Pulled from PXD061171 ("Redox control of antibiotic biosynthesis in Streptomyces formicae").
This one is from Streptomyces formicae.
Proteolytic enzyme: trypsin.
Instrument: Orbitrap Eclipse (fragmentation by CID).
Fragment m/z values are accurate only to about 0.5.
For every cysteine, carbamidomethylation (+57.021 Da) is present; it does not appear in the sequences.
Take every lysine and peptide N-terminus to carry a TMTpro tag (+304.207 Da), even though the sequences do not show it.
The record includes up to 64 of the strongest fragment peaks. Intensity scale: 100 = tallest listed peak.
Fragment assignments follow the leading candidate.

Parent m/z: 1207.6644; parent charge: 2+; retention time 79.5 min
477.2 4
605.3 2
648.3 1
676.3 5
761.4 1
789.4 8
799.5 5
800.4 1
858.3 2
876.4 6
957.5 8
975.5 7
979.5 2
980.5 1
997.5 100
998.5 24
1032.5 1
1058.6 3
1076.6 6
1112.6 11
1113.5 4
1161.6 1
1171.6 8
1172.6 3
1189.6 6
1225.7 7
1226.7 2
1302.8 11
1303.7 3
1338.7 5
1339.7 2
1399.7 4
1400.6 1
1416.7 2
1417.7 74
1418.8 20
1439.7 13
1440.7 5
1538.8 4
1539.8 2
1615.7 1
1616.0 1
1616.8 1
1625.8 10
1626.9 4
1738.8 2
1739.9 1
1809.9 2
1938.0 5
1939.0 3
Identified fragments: y8 = 799.5, y10 +PT = 997.5, y11 +D = 1112.6, y12 +L = 1225.7, y13 +I = 1338.7, y14 +T = 1439.7, y15 +V = 1538.8, y16 +S = 1625.8, y17 +L = 1738.8, y19 +QA = 1938.0, b2 +GD = 477.2, b3 +Q = 605.3, b4 +A = 676.3, b5 +L = 789.4, b6 +S = 876.4, b7 +V = 975.5, b8 +T = 1076.6, b9 +I = 1189.6, b10 +L = 1302.8, b11 +D = 1417.7, y10-H2O = 979.5, b7-H2O = 957.5, b8-H2O = 1058.6, b9-H2O = 1171.6, b11-H2O = 1399.7, a4 = 648.3, a5 = 761.4, y8 isotope = 800.4, y10 isotope = 998.5, y11 isotope = 1113.5, y12 isotope = 1226.7, b10 isotope = 1303.7, y13 isotope = 1339.7, b11 isotope = 1418.8, y14 isotope = 1440.7, y15 isotope = 1539.8, y16 isotope = 1626.9, y17 isotope = 1739.9, y19 isotope = 1939.0
Proposed peptides:
  GDQALSVTILDPTPSVAAAQR | very strong, 99%
Formula: C98[13C]7H177N27[15N]2O35; Mass error: +0.2 ppm; Intensity explained: 96%; Backbone bonds with an ion: 11 of 20; Source protein: Cold shock protein CspC (KY5_3628c, A0A291QAW4); Protein positions: 56-76; Observed mass: 2413.314 Da; Order not shown by the fragments: G1-D2, P12-T13, P14-R21